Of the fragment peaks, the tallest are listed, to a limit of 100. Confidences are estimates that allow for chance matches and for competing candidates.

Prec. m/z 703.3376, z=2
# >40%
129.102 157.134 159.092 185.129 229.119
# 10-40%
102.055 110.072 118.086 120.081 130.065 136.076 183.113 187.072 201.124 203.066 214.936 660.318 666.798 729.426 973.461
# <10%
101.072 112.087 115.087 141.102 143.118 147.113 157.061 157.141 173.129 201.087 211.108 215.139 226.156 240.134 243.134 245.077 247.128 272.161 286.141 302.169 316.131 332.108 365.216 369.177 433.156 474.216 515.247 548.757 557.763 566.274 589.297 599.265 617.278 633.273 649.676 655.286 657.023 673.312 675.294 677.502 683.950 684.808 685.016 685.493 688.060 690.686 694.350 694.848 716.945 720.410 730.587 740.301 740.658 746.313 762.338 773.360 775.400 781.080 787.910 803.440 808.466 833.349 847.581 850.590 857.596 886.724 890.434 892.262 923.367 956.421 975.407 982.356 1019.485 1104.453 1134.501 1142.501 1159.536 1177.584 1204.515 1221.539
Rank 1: ALSDETKNNWEV
Chance of being right: 99%
Formula: C60H92N16O23 | Calculated monoisotopic mass: 1404.6521 Da | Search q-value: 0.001 | Protein match: DNA-dependent protein kinase catalytic subunit (PRKDC, P78527) | Taxon: Homo sapiens | Neutral mass: 1404.661 Da | Stretches of unproven order: A1-L2, K7-N9
Assignments: {"a2": 157.134, "b2": 185.129, "imm W": 159.092, "y2-H2O": 229.119, "imm E": 102.055, "b9": 973.461, "y1": 118.086, "y10": 1221.539, "b3": 272.161, "b10": 1159.536, "y2": 247.128, "DETK internal": 474.216, "b6": 617.278, "b4-H2O": 369.177, "SDE internal": 332.108, "y7": 890.434, "y9": 1134.501, "y10-NH3": 1204.515, "b10-NH3": 1142.501, "b6-H2O": 599.265, "y8": 1019.485, "b9-NH3": 956.421, "SDET internal": 433.156}

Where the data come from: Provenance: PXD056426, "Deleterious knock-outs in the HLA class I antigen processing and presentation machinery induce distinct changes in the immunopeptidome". Derived from Homo sapiens. Experimental condition: strain: HAP1; material: cultured cells; extract: HLA class I immunopeptides (W6/32 immunoprecipitation). Peptides analyzed as is, no protease digest. The spectra come from Q Exactive HF, and fragmentation was by HCD.